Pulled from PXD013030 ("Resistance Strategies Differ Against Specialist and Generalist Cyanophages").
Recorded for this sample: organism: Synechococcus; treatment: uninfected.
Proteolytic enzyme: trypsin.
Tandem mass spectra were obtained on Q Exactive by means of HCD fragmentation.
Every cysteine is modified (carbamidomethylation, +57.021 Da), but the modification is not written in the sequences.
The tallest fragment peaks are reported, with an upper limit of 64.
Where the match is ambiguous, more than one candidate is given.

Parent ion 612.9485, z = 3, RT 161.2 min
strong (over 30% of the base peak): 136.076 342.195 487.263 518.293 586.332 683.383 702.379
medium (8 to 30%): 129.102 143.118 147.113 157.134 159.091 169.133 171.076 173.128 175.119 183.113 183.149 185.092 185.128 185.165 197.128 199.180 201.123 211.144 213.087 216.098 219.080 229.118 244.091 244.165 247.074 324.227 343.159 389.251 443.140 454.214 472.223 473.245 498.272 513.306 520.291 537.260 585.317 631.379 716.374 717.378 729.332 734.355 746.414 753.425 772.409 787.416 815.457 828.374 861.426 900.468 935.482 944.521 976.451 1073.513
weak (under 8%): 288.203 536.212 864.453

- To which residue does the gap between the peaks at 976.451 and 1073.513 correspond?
  The gap comes to 97.062. The residue that fits is proline (P), residue mass 97.053.

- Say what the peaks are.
    175.12 y1 +R
  288.20 y2 +I
  389.25 y3 +T
  518.29 y4 +E
  631.38 y5 +I
  746.41 y6 +D
  861.43 y7 +D
  976.45 y8 +D
  1073.51 y9 +P
  537.26 y9++
  229.12 b2 +EV
  472.22 b4 +WG
  454.21 b4-H2O
  201.12 a2
  443.14 int. PDDD
  536.21 int. WGYE
  136.08 immonium Y
  159.09 immonium W

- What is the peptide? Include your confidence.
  {"EVWGYEPDDDIETIR": "firm"}

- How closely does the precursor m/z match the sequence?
  Error in ppm: +1.2 (calculated m/z 612.9477).

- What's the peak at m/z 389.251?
  Ion y3 is the peak at m/z 389.251: the last 3 residues (TIR), charge 1+.

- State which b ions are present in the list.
  b2 and b4.

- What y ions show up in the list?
  y1, y2, y3, y4, y5, y6, y7, y8 and y9.